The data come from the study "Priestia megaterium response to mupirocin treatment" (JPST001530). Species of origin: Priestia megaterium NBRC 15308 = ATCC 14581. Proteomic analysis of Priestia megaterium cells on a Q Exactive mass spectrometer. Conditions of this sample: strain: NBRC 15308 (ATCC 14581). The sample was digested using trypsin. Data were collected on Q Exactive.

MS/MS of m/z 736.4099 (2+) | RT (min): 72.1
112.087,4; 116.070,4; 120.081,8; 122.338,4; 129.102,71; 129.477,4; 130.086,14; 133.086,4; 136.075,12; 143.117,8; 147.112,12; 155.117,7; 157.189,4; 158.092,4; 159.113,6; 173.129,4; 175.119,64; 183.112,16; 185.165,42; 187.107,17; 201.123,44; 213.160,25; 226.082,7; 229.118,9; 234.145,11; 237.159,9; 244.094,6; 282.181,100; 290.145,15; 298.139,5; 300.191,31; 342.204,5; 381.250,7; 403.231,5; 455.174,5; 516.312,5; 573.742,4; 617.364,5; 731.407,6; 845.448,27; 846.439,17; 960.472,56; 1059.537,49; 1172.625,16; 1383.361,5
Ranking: {"LSVLVDNNTLIDR": "99%"}
Modifications: none; Molecular formula: C63H110N18O22; Theoretical neutral mass: 1470.8042 Da; Mass error: +0.7 ppm; Cleavages seen: 11 of 12; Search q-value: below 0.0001; Protein match: Metallo-beta-lactamase superfamily protein (BG04_5883, A0A0B6AY89); Taxon: Priestia megaterium; Observed mass: 1470.805 Da; Residues the ladder does not order: L1-S2
Peak assignments: immonium R-NH3 112.09, y1-NH3+ 158.09, int. SV-CO 159.11, a2+ 173.13, y1+ 175.12, b2-H2O+ 183.11, int. VL-CO 185.17, int. SV 187.11, b2+ 201.12, int. VL 213.16, int. ID 229.12, b3-H2O+ 282.18, y2+ 290.15, b3+ 300.19, int. LID 342.20, y3+ 403.23, y4+ 516.31, y5+ 617.36, y6+ 731.41, y7+ 845.45, y8+ 960.47, y9+ 1059.54, y10+ 1172.63